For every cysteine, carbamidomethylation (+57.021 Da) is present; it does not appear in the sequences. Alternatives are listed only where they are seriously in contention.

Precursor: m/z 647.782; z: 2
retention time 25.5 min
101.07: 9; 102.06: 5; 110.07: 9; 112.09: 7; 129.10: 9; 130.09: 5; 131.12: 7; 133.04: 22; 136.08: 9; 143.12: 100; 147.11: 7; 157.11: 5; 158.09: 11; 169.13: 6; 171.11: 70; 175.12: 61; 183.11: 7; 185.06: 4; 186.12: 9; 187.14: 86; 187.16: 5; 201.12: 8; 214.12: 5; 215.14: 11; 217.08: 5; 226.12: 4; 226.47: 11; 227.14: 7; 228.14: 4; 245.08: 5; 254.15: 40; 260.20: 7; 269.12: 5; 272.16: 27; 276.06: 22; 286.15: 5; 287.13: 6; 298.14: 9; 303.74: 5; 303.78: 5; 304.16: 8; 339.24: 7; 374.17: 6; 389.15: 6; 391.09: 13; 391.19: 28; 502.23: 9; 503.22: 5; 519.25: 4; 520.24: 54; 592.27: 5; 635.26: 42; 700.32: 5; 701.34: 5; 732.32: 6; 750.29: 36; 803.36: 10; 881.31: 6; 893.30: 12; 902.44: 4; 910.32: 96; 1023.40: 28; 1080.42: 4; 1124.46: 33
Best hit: AVTLCDDESER 0.99
Modified residues: only the fixed ones | Formula: C50H83N15O23S | Bonds covered: 9 of 10 | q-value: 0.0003 | Protein: Muscle-specific protein 300 kDa (Msp300, M9MRD1) | Observed mass: 1293.549 Da | Stretches of unproven order: A1-V2
Labelled peaks: 102.06 immonium E, 112.09 immonium R-NH3, 133.04 immonium C(cam), 143.12 a2, 157.11 y1-H2O, 158.09 y1-NH3, 171.11 b2, 175.12 y1, 183.11 int. VT-H2O, 187.14 int. TL-CO, 201.12 int. VT, 215.14 int. TL, 217.08 int. ES, 245.08 int. DE, 254.15 b3-H2O, 272.16 b3, 276.06 int. CD, 286.15 y2-H2O, 287.13 y2-NH3, 304.16 y2, 374.17 y3-NH3, 389.15 int. LCD, 391.09 int. CDD, 391.19 y3, 502.23 y4-H2O, 520.24 y4, 635.26 y5, 750.29 y6, 910.32 y7, 1023.40 y8, 1124.46 y9

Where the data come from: The specimen is from Drosophila melanogaster. Sample details: extract: affinity pull-down. The proteins had been digested by trypsin. Fragmentation by HCD; spectra measured on Q Exactive.